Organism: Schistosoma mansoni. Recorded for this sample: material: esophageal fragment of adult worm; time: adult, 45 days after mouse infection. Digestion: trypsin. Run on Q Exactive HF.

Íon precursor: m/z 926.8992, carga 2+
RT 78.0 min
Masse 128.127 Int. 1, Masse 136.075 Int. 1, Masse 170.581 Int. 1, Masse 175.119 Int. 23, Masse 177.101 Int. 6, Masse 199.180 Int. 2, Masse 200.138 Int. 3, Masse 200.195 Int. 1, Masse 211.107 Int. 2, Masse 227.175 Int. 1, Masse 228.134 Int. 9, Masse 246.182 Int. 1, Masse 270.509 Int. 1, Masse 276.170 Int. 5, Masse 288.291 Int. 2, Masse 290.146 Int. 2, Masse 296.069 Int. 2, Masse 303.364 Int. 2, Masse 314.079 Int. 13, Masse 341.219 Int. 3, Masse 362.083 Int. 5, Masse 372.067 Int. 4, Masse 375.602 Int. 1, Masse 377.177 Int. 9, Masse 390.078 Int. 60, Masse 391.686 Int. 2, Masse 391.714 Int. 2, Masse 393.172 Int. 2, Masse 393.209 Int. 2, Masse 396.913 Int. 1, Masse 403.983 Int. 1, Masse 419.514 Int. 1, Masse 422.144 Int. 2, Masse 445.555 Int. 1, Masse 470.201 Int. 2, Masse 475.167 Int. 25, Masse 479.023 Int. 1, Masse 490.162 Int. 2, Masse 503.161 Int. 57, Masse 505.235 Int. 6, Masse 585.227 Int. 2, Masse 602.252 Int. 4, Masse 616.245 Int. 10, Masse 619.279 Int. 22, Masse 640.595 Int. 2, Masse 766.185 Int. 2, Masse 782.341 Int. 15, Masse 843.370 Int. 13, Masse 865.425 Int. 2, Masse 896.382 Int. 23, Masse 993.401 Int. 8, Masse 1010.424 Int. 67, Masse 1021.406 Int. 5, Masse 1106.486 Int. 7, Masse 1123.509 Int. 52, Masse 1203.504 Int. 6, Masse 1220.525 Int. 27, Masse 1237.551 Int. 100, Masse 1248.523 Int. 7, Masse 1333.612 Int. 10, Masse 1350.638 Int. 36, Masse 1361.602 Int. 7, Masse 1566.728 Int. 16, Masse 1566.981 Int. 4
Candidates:
* C(pyrocam)DMLLNLNNYNQSDR	70%
Precursor neutral mass: 1851.784 Da
Peak labels: 136.075: imm Y | 175.119: y1 | 199.180: int. LL-CO | 200.138: int. LN-CO | 227.175: int. LL | 228.134: int. LN | 290.146: y2 | 341.219: int. LLN | 362.083: a3 | 372.067: b3-H2O | 377.177: y3 | 390.078: b3 | 475.167: a4 | 503.161: b4 | 505.235: y4 | 602.252: y5-NH3 | 616.245: b5 | 619.279: y5 | 782.341: y6 | 843.370: b7 | 896.382: y7 | 993.401: y8-NH3 | 1010.424: y8 | 1106.486: y9-NH3 | 1123.509: y9 | 1220.525: y10-NH3 | 1237.551: y10 | 1333.612: y11-NH3 | 1350.638: y11